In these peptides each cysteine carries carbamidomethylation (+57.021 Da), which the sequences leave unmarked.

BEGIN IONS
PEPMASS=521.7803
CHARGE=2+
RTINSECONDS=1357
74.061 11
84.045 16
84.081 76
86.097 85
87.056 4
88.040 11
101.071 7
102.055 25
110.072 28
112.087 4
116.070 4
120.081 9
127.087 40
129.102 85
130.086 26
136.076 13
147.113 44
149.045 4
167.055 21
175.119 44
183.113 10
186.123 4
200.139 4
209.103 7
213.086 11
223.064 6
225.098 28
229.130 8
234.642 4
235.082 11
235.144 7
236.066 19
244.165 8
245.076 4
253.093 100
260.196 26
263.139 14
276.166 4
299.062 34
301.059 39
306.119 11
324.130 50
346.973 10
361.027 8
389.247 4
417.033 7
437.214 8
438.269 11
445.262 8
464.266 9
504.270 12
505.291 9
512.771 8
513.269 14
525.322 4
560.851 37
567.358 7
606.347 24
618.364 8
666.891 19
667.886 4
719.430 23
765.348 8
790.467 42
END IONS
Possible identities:
- DHALTSGTIK | 99%
Chemical formula: C44H75N13O16
Monoisotopic mass: 1041.5455 Da
Matched intensity: 59%
Cleavages seen: 6 of 9
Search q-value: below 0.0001
Source protein: Elongin-C (DPMN_082911, A0A9D4BAK8)
Residues: 41-50
Precursor neutral mass: 1041.546 Da
Peaks accounted for: 74.061: immonium T | 84.081: immonium K-NH3 | 86.097: immonium L/I | 88.040: a1 | 110.072: immonium H | 129.102: y1-H2O | 130.086: y1-NH3 | 147.113: y1 | 209.103: int. HA | 225.098: a2 | 235.082: b2-H2O | 253.093: b2 | 260.196: y2 | 306.119: b3-H2O | 324.130: b3 | 437.214: b4 | 464.266: y9²⁺ | 512.771: p-H2O²⁺ | 513.269: p-NH3²⁺ | 606.347: y6 | 719.430: y7 | 765.348: b8-H2O | 790.467: y8

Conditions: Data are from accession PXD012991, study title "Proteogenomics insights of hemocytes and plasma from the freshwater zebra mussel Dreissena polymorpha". The sample is from Dreissena polymorpha. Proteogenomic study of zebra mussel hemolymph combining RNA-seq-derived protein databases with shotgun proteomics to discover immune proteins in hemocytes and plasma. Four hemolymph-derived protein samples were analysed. Proteins were subjected to digestion with trypsin. Tandem mass spectra were obtained on Q Exactive.